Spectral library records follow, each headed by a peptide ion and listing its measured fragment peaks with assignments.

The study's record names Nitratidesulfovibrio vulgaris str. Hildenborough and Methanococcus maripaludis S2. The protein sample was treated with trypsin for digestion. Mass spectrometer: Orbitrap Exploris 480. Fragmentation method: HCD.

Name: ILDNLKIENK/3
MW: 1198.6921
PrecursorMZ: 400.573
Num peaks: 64
101.071 17
102.055 5 immonium E
120.081 36
129.103 34 y1-H2O
130.087 11 y1-NH3
136.076 5
141.102 6
143.118 12
147.113 19 y1
155.082 7
158.093 9
159.092 8
169.098 9
171.113 7
175.119 100
197.129 35
199.181 21 a2
201.124 6
203.122 5
215.115 5
215.139 27
225.124 10
226.118 12
227.176 8 b2
230.078 12
242.188 5
246.157 27
254.151 5
261.157 16 y2
271.647 13
284.198 7
288.204 7
343.162 12 LDN internal
350.683 5
353.184 8
365.195 5
366.251 9
382.219 8
383.205 52
384.262 12
390.199 6 y3
429.758 16 y7^2
432.237 60
478.759 7 y8-NH3^2
487.270 43 y8^2
503.284 18 y4
532.337 7
538.292 7
542.286 8
543.268 33
543.813 63 y9^2
560.294 44
569.316 9
631.379 30 y5
635.308 6
652.331 14
687.404 8
700.357 8
702.421 13
728.416 7
744.461 8 y6
826.465 8
858.500 10 y7
973.532 6 y8
Confidence: 99%

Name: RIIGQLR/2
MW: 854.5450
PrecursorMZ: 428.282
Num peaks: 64
102.055 6
110.072 21
112.087 10 immonium R-NH3
115.087 10
116.071 6
120.081 6
126.066 8
129.103 29
136.076 29
143.118 11
147.113 7
157.109 11 y1-H2O
158.093 17 y1-NH3
171.113 8
175.119 60 y1
183.077 14
183.150 10
199.182 6
200.104 42
211.145 6
225.172 10
240.136 10
259.642 16
267.145 13
268.130 5
271.178 9 y2-NH3
317.193 6
329.147 33
340.151 10
364.701 8
383.279 9 b3
396.232 8
398.757 9
416.265 8 y3
419.281 7 precursor-H2O^2
419.769 100 precursor-NH3^2
426.232 6
440.300 7 b4
442.279 11
454.279 33
473.283 12 y4
487.295 7
488.305 6
516.314 9
518.277 50
525.317 27
540.364 6 a5
551.333 8 b5-NH3
568.359 33 b5
569.354 5
586.369 32 y5
589.314 32
631.348 9
638.397 7
653.448 24 a6
660.385 6
681.447 17 b6
699.456 38 y6
702.396 6
705.412 6
709.442 6
728.396 40
742.352 7
796.507 26
Confidence: 99%